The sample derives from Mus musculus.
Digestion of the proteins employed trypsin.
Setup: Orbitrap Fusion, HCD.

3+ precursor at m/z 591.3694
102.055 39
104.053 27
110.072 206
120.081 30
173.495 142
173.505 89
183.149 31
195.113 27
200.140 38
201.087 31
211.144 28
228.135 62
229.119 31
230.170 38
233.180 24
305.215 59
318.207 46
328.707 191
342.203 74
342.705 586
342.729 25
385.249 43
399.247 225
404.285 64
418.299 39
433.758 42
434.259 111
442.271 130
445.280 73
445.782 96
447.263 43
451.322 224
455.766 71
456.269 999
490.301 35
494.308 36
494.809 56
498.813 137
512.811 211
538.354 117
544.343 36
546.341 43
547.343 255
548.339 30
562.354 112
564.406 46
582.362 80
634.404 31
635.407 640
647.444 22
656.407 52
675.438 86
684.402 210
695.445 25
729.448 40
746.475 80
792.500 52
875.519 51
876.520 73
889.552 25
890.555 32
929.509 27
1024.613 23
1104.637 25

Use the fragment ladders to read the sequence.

The uncharged mass of the precursor at m/z 591.3694 (3+) is 1771.086 Da.

Start at 19.018 (water plus a proton) and follow the y series from the C-terminus:
y1 451.322: +432.304 = K(+304.21)
y2 538.354: +87.032 = S
y3 635.407: +97.053 = P
Last y ion to whole peptide (MH+): 1136.69 = a stretch of undetermined residues

b series, reading in from the N-terminus, initial value a proton (1.007):
b1 434.259: +433.252 = E with the terminal +304.21
b2 547.343: +113.084 = L/I
b3 684.402: +137.059 = H
b? 1024.613: +340.211 = a stretch of undetermined residues

Between the cleavages of b 1024.613 and y 635.407, by the precursor mass: 113.08 = L/I

These singly charged ions give only part of the sequence: [TMTpro]-ELH<340.211>LPSK[TMTpro]. Mass does not tell L from I, so L stands for either.

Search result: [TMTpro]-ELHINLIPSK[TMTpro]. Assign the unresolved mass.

340.211: INL, 340.211 by calculation
Its calculated mass is 1771.085 Da, and the precursor gives 1771.086.

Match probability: 0.99
Assigned peaks:
mz,ion
102.055,imm(E)
110.072,imm(H)
183.149,int IP-CO
200.140,int IN-CO
211.144,int IP
228.135,int IN
305.215,intact tag
318.207,y3^2
342.705,b3^2
399.247,b4^2
434.259,b1
447.263,b5-H2O^2
451.322,y1
456.269,b5^2
512.811,b6^2
538.354,y2
547.343,b2
635.407,y3
656.407,a3
684.402,b3
1024.613,b6
Another precursor seems to contribute: [TMTpro]-LGSIAEIDLGVPPPIMK[TMTpro], 4+, precursor 590.35. Ions: b3 562.354, y2 582.362, b4 675.438, y3 695.445, b5 746.475, y4 792.500, b6 875.519, y5 889.552